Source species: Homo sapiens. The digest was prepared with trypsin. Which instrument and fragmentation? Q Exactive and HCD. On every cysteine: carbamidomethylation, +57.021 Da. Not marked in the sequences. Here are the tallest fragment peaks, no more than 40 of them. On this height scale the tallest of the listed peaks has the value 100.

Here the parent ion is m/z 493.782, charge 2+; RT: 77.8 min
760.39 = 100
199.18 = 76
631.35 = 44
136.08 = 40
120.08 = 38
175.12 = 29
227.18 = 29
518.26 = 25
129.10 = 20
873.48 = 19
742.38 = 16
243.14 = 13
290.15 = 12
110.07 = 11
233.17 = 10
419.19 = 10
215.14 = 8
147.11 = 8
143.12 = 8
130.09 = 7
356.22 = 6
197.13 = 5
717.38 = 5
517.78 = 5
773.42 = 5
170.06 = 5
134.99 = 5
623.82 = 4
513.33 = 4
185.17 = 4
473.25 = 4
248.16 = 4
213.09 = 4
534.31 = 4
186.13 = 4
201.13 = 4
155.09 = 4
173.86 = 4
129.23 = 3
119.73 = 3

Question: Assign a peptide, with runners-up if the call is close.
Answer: LLQ(deam)LVEDR, probability 99%

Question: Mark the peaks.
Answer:
| m/z | ion |
|---|---|
| 175.12 | y1 |
| 290.15 | y2 |
| 419.19 | y3 |
| 518.26 | y4 |
| 631.35 | y5 |
| 760.39 | y6 |
| 873.48 | y7 |
| 227.18 | b2 |
| 356.22 | b3 |
| 742.38 | y6-18 |
| 199.18 | a2 |
| 215.14 | internal-LQ(deam)-28 |
| 243.14 | internal-LQ(deam) |

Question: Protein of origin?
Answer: Probable ATP-dependent RNA helicase DDX5 (DDX5, P17844), residues 471 to 478.

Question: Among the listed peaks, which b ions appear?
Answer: b2 and b3.

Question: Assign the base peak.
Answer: The annotation at m/z 760.39 is y6, which stands for the last 6 residues (QLVEDR), charge 1+.

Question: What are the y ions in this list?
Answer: y1, y2, y3, y4, y5, y6 and y7.